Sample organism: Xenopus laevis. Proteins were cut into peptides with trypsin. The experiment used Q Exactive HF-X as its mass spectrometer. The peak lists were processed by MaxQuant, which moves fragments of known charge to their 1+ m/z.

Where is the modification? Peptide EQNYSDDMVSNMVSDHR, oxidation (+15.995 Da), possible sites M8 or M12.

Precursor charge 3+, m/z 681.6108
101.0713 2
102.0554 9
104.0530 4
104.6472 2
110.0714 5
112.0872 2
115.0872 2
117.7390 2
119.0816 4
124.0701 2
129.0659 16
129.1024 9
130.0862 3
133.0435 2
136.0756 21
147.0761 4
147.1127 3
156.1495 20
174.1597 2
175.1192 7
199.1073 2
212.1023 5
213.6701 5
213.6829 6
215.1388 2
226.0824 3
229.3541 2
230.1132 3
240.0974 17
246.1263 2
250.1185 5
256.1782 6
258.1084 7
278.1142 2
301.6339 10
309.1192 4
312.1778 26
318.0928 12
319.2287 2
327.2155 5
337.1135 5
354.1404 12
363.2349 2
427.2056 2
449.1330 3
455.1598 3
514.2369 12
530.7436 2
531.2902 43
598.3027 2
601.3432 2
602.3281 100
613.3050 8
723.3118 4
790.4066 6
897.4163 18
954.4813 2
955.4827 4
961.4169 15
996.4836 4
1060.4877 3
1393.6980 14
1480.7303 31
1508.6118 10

The site is M12, that is, EQNYSDDMVSNM[Oxidation]VSDHR. The assignment to M12 agrees with y9 2+ at 530.7436, y8 at 961.4169 and y9 at 1060.4877, while the assignment to M8 does not.

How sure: 99%
Explained peaks:
175.12 y1
312.18 y2
427.21 y3
514.24 y4
613.31 y5
961.42 y8
1060.49 y9
530.74 y9 2+
1508.61 y13
258.11 b2
897.42 y8-CH4SO
996.48 y9-CH4SO
240.10 b2-H2O
354.14 b3-H2O
102.06 a1
230.11 a2
318.09 internal SDD
449.13 internal SDDM
101.07 imm. Q
104.05 imm. M
110.07 imm. H
112.09 imm. R-NH3
136.08 imm. Y